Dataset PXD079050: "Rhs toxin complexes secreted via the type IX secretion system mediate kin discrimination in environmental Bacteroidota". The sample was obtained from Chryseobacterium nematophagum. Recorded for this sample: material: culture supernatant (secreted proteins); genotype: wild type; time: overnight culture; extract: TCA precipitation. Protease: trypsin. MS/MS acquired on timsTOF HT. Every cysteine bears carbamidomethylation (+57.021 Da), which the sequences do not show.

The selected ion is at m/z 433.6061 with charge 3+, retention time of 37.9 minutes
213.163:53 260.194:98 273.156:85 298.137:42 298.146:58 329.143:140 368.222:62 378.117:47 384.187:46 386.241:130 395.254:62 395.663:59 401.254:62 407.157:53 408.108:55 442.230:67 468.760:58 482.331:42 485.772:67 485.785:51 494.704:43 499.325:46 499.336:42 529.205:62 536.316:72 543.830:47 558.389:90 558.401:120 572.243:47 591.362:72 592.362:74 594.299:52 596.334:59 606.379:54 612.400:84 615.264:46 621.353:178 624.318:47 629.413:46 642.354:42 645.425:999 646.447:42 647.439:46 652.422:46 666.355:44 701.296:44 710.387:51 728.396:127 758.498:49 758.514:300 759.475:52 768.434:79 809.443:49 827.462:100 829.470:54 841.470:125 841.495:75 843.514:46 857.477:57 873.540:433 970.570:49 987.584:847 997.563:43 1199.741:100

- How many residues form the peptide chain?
  12 residues.

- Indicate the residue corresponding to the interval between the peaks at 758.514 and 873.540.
  The residue matching the gap of 115.026 is aspartate (D), residue mass 115.027.

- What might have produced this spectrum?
  1. VLVNDISGKLIK | 0.99

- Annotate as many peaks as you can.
  y2 (260.194) | y5 (558.401) | y6 (645.425) | y7 (758.514) | y8 (873.540) | y9 (987.584) | y10++ (543.830) | y11 (1199.741) | b2 (213.163) | y9-NH3 (970.570) | y9-NH3++ (485.785) | y11-H2O++ (591.362) | SGK internal (273.156) | VND internal (329.143) | ISGK internal (386.241) | LVND internal (442.230)

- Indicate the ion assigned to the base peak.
  The peak at m/z 645.425 comes from y6, that is, the last 6 residues (SGKLIK), charge 1+.